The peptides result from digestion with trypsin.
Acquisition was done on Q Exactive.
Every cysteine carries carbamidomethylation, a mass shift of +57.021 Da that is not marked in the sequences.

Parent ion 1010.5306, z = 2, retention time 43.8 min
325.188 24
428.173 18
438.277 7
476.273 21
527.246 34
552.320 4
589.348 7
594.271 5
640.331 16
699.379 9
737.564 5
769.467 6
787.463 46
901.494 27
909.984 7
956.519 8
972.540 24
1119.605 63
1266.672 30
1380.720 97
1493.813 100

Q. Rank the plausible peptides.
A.
- SDPQVLNFFANPTITVEK, secure, 99%

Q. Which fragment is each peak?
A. 325.188 int PQV, 428.173 b4, 476.273 y4, 527.246 b5, 589.348 y5, 640.331 b6, 699.379 int PQVLNF, 787.463 y7, 901.494 y8, 972.540 y9, 1119.605 y10, 1266.672 y11, 1380.720 y12, 1493.813 y13